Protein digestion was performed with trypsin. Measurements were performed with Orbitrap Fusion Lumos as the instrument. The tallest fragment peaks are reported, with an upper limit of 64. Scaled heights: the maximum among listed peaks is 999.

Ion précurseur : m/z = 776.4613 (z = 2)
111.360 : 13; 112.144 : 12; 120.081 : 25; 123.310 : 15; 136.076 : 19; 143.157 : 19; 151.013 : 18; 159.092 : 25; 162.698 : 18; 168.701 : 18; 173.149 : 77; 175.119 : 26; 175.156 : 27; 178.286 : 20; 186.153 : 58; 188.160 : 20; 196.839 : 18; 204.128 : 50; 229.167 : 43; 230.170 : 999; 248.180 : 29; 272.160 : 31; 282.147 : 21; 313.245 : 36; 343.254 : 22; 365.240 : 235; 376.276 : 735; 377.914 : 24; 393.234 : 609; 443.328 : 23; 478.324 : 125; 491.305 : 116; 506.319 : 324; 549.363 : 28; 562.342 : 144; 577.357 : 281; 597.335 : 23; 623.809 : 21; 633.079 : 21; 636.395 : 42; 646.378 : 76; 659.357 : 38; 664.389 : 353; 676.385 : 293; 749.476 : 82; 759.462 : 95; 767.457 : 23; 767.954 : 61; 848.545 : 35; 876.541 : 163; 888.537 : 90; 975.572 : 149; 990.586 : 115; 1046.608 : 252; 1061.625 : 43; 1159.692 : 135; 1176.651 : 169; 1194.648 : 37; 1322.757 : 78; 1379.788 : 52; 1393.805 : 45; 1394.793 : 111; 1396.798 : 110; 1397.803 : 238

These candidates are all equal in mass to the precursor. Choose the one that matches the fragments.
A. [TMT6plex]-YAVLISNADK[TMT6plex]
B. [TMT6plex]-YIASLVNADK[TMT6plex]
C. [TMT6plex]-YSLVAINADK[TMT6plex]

Answer: B, [TMT6plex]-YIASLVNADK[TMT6plex]. Number of matched b and y ions: 10 for A, 16 for B and 10 for C.

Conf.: 0.99
Fragment ions:
136.076	Y immonium
230.170	cleaved tag
272.160	internal IAS
365.240	a1
376.276	y1
393.234	b1
478.324	a2
491.305	y2
506.319	b2
549.363	a3
562.342	y3
577.357	b3
636.395	a4
646.378	b4-H2O
659.357	y4-NH3
664.389	b4
676.385	y4
759.462	b5-H2O
767.457	p-H2O++
767.954	p-NH3++
848.545	a6
876.541	b6
888.537	y6
975.572	y7
990.586	b7
1046.608	y8
1061.625	b8
1159.692	y9
1176.651	b9